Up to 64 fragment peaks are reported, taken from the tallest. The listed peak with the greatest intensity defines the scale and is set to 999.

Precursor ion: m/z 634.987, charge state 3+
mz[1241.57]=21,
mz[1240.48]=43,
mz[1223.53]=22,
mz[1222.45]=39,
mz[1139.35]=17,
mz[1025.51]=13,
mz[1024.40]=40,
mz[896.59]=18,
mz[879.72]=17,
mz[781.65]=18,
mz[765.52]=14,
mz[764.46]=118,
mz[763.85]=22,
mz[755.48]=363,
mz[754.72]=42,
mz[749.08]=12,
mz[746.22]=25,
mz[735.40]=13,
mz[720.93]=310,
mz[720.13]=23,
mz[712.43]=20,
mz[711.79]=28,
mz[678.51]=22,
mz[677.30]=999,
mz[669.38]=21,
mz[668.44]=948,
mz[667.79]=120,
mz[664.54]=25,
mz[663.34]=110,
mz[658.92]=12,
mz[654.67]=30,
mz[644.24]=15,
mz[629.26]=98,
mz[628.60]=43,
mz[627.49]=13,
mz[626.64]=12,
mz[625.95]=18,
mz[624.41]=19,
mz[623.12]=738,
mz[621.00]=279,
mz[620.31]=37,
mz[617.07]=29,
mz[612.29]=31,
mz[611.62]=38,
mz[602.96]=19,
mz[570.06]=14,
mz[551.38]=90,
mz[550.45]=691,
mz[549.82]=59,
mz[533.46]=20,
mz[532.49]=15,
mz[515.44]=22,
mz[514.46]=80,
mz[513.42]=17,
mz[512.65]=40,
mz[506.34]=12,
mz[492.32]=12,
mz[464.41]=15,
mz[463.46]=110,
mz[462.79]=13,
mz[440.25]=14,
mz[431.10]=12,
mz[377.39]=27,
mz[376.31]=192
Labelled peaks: 376.31 y1 +K[TMT6plex], 463.46 y2 +S, 550.45 y3 +S, 663.34 y4 +I, 764.46 y5 +T, 755.48 y11++, 620.31 b8++, 677.30 b9++ +I, 763.85 b11++ +SS, 667.79 b9-H2O++, 377.39 y1 iso1, 464.41 y2 iso1, 551.38 y3 iso1, 765.52 y5 iso1
Proposed sequence: [TMT6plex]-YIC[Carbamidomethyl]DNQDTISSK[TMT6plex] picked at isotope +1
Estimated confidence: strong, 85%
Close rivals: [TMT6plex]-RFAC[Carbamidomethyl]DIC[Carbamidomethyl]SNSSK[TMT6plex] [very weak, 10%]
Different peptides fit this precursor.
Chemical formula: C75[13C]8H134N18[15N]2O28S
Explained intensity: 46%
Cleavages seen: 6 of 11
Order not shown by the fragments: I2-D7

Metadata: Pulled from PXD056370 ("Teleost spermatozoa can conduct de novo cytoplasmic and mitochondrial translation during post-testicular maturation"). Material from Sparus aurata was analysed. Protease: trypsin. Fragmentation used: CID. Low-resolution MS/MS; allow 0.5 m/z on fragment masses.